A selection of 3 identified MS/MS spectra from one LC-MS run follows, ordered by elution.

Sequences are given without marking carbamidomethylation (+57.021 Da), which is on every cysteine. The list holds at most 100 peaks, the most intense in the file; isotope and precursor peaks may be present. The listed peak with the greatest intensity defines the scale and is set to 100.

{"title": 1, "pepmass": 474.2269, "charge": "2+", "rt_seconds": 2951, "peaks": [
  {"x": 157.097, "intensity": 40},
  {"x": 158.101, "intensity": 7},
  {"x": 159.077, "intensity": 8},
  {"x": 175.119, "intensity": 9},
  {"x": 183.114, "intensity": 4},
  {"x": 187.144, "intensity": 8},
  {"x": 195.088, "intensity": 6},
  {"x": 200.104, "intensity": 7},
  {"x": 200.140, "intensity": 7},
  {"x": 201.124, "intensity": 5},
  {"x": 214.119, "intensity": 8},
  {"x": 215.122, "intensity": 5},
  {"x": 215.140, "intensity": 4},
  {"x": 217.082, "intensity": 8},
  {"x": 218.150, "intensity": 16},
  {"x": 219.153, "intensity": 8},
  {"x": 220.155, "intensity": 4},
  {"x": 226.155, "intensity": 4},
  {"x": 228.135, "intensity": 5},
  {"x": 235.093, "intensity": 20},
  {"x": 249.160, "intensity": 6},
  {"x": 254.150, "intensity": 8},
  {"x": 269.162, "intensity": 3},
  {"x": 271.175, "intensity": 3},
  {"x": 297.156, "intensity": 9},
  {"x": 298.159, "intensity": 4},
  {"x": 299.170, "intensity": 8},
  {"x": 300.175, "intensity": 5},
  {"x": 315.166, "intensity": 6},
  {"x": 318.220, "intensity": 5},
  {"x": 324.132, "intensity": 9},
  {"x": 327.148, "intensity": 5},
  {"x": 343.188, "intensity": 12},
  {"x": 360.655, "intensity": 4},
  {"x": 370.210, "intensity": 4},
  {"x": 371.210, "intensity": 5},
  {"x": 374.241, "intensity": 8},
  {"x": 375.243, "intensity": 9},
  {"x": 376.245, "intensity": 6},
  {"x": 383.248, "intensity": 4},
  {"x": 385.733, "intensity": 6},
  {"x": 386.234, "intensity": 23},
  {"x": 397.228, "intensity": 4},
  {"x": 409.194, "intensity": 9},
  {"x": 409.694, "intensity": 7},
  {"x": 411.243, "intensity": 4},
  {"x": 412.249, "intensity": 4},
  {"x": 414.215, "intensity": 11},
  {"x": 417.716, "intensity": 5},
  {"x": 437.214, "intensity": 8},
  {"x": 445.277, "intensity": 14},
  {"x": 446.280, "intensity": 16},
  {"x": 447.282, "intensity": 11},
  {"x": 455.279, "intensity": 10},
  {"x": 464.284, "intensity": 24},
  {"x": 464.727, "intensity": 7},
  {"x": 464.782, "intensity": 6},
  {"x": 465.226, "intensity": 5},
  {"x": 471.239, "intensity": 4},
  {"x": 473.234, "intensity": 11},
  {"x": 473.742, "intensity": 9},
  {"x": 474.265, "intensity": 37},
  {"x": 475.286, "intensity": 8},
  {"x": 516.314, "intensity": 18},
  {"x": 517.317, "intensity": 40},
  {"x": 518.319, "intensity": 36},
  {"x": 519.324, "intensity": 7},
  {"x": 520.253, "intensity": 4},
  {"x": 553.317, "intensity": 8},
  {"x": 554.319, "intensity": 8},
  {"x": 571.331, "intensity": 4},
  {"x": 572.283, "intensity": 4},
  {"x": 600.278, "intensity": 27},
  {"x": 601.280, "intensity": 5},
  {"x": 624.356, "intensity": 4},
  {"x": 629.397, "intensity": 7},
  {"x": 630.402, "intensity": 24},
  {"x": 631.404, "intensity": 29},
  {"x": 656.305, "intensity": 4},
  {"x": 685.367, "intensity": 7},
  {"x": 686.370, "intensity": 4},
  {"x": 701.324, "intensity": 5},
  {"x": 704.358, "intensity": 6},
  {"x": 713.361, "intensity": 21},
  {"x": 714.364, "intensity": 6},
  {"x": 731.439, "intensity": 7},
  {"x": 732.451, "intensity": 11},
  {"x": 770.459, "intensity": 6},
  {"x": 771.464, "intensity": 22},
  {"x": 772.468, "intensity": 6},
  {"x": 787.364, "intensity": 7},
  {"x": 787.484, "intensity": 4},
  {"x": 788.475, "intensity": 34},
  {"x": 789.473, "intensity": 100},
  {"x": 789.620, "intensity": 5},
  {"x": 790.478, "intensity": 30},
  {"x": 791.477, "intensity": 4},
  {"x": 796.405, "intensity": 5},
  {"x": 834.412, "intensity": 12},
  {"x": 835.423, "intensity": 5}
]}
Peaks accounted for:
m/z 235.093: y(2)
m/z 414.215: b(3)
m/z 471.239: b(4)
m/z 600.278: b(5)
m/z 713.361: b(6)
m/z 217.082: y(2)-H2O
m/z 327.148: y(6)-H2O++
m/z 796.405: b(7)-H2O
m/z 249.160: a(2)
m/z 572.283: a(5)
m/z 685.367: a(6)
m/z 601.280: b(5) 13C
m/z 686.370: a(6) 13C
m/z 714.364: b(6) 13C
Possible identities:
#1 YLHGELTD - 0.85
#2 something unlisted - 0.15
PTMs: none
Calculated mass: 946.4396 Da
Bond coverage: 4 of 7
Protein: Tryptophan synthase beta chain 2 (trpB2, O67409)
Taxon: Aquifex aeolicus

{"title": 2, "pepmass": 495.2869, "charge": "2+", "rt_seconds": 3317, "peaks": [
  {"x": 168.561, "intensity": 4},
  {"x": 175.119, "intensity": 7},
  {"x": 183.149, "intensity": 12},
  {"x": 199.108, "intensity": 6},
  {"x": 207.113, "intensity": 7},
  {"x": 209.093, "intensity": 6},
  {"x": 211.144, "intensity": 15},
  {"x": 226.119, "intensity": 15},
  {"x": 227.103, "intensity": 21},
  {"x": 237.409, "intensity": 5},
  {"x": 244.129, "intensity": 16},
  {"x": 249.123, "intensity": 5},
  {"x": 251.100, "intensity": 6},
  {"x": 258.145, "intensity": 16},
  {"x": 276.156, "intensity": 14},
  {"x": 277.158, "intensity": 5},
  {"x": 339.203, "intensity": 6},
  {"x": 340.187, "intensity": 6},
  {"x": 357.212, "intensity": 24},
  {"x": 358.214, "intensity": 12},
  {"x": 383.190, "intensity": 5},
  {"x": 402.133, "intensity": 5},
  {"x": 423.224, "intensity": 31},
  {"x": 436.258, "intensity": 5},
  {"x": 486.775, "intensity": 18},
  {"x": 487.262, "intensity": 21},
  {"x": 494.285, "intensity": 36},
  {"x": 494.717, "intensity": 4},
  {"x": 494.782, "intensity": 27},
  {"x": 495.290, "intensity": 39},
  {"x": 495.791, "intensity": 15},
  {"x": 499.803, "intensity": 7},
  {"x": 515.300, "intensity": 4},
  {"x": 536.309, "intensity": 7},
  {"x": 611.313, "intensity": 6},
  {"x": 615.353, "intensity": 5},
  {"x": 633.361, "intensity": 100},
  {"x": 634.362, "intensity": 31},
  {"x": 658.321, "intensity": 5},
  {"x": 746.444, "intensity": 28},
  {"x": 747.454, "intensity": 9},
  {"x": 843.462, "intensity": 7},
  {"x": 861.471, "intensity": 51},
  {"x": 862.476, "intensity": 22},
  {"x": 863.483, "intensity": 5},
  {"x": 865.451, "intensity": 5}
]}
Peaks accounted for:
m/z 276.156: y(2)
m/z 423.224: y(3)
m/z 536.309: y(4)
m/z 633.361: y(5)
m/z 746.444: y(6)
m/z 861.471: y(7)
m/z 244.129: b(2)
m/z 357.212: b(3)
m/z 843.462: b(7)
m/z 258.145: y(2)-H2O
m/z 615.353: y(5)-H2O
m/z 226.119: b(2)-H2O
m/z 227.103: b(2)-NH3
m/z 339.203: b(3)-H2O
m/z 340.187: b(3)-NH3
m/z 436.258: b(4)-H2O
m/z 486.775: p-NH3++
m/z 495.290: p++
m/z 183.149: internal-IP-CO
m/z 211.144: internal-IP
m/z 358.214: internal-PIF
m/z 277.158: y(2) 13C
m/z 495.791: p++ 13C
m/z 634.362: y(5) 13C
m/z 747.454: y(6) 13C
m/z 862.476: y(7) 13C
m/z 863.483: y(7) 13C2
Possible identities:
#1 KDIPIFEK - 0.99
PTMs: none
Calculated mass: 988.5593 Da
Bond coverage: 7 of 7
Protein: DNA-directed RNA polymerase subunit beta' (rpoC, O67763)
Taxon: Aquifex aeolicus

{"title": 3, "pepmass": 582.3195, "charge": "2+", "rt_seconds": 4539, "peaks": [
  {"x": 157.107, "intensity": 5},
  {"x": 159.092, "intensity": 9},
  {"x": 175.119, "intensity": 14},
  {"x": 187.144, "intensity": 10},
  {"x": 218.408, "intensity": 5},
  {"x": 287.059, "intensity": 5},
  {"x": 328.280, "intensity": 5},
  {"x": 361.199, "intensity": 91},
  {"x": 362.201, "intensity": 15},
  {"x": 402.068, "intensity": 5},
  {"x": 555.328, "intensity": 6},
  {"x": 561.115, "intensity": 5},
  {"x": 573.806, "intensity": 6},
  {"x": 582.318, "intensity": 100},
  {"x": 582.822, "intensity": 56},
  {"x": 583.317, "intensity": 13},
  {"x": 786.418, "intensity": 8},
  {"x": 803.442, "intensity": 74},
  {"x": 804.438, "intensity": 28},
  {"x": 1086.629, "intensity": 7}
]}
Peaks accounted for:
m/z 175.119: y(1)
m/z 361.199: y(2)
m/z 803.442: b(7)
m/z 157.107: y(1)-H2O
m/z 786.418: b(7)-NH3
m/z 573.806: p-NH3++
m/z 582.318: p++
m/z 159.092: imm(W)
m/z 362.201: y(2) 13C
m/z 582.822: p++ 13C
m/z 804.438: b(7) 13C
Possible identities:
#1 RVIVGYDWR - 0.90
PTMs: none
Calculated mass: 1162.6247 Da
Bond coverage: 2 of 8

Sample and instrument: Organism(s): Aquifex aeolicus. Conditions of this sample: strain: VF5; material: cells; medium: SME mineral medium with H2/CO2 and thiosulfate; time: late exponential phase; extract: soluble fraction. The protease here was trypsin. Acquisition: HCD on Q Exactive.